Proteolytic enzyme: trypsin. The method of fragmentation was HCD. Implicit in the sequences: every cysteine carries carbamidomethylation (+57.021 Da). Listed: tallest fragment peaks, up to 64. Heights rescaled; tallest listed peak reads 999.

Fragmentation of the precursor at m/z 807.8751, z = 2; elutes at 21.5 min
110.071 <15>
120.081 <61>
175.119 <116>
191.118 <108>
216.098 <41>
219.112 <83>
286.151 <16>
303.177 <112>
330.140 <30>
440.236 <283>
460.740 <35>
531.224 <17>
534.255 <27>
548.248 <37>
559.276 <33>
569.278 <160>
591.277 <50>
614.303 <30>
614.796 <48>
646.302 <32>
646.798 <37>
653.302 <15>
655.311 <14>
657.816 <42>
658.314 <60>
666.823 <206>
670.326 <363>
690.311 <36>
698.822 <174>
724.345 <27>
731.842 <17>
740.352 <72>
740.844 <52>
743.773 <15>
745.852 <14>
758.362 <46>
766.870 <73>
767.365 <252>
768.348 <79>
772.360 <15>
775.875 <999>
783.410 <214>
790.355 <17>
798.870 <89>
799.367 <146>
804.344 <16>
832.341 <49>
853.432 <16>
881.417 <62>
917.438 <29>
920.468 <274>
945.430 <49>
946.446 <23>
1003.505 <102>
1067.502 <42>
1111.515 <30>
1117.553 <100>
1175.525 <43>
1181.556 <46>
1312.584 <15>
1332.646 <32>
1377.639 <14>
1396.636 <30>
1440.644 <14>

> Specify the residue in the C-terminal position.
Arginine, i.e. R.

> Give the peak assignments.
175.119 y1, 303.177 y2, 440.236 y3, 569.278 y4, 670.326 y5, 783.410 y6, 920.468 y7, 460.740 y7 2+, 1067.502 y8, 534.255 y8 2+, 1181.556 y9, 591.277 y9 2+, 655.311 y10 2+, 1396.636 y11, 698.822 y11 2+, 772.360 y12 2+, 219.112 b2, 548.248 b5, 832.341 b7, 945.430 b8, 1175.525 b10, 1312.584 b11, 1440.644 b12, 286.151 y2-NH3, 653.302 y5-NH3, 1003.505 y8-CH4SO, 1117.553 y9-CH4SO, 559.276 y9-CH4SO 2+, 646.302 y10-H2O 2+, 646.798 y10-NH3 2+, 1332.646 y11-CH4SO, 666.823 y11-CH4SO 2+, 690.311 y11-NH3 2+, 531.224 b5-NH3, 768.348 b7-CH4SO, 1111.515 b10-CH4SO, 191.118 a2, 804.344 a7, 775.875 precursor-CH4SO 2+, 798.870 precursor-H2O 2+, 799.367 precursor-NH3 2+, 216.098 int. SQ, 330.140 int. SQN, 110.071 Imm-H, 120.081 Imm-F

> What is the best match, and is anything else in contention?
* AFSQNM[+15.9949]HLTEHQR, 99%

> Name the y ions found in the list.
y1, y2, y3, y4, y5, y6, y7, y8, y9, y10, y11 and y12.

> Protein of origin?
Endothelial zinc finger protein induced by tumor necrosis factor alpha (ZNF71, Q9NQZ8), residues 278 to 290.

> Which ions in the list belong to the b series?
b2, b5, b7, b8, b10, b11 and b12.

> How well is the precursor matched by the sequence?
Calculation gives m/z 807.8757, hence an error of -0.8 ppm.